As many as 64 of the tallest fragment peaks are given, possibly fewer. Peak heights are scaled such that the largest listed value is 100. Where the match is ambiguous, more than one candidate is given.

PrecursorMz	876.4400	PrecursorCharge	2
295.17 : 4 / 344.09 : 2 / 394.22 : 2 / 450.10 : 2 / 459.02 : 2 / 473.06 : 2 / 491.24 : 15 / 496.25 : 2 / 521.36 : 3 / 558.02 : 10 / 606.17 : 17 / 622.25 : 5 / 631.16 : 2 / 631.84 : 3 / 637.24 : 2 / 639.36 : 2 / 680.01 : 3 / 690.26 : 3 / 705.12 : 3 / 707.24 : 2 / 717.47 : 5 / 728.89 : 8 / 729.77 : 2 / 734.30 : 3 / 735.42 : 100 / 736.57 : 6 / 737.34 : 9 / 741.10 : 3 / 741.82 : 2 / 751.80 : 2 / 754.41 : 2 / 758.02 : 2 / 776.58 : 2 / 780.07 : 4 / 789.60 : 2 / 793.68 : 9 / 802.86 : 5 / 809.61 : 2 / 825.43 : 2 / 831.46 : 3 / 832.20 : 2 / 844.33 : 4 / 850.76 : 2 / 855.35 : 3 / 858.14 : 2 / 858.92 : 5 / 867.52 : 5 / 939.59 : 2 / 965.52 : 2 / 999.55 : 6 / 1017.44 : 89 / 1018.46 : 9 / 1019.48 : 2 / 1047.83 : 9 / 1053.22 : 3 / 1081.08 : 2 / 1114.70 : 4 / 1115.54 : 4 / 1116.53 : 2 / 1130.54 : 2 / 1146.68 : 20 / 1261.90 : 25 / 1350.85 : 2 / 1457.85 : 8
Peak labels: [(295.17, "y2"), (394.22, "y3"), (491.24, "y4"), (521.36, "b3"), (606.17, "y5"), (622.25, "b4"), (717.47, "b5-H2O"), (735.42, "b5"), (736.57, "b5 M+1"), (867.52, "precursor-H2O²⁺"), (999.55, "y9-H2O"), (1017.44, "y9"), (1018.46, "y9 M+1"), (1146.68, "b9"), (1457.85, "b12")]
Hits: {"(tmt)-GYATIPSQVDPVM(ox)E": "99%"}
Modified residues: a TMT 6/10/11-plex tag on the N-terminus and oxidation on M13
Monoisotopic mass: 1750.8650 Da
Precursor mass error: +0.2 ppm
Bond coverage: 7 of 13
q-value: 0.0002
Source protein: Drug/Metabolite Transporter (PAPYR_8935, A0ABQ8UD29)
Location: 374-387
Observed mass: 1750.865 Da

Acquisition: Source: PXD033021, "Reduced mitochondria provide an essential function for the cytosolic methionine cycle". The sample was prepared from Paratrimastix pyriformis. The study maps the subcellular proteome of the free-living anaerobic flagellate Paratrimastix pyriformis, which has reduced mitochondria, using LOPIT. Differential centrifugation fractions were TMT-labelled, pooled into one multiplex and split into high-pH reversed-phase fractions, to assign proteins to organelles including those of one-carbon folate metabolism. Sample conditions: material: cells; tmt channels: differential centrifugation subcellular fractions (LOPIT). The enzyme used for digestion was trypsin. Instrument and fragmentation method: Orbitrap Fusion, CID. Fragment m/z values are accurate only to about 0.5.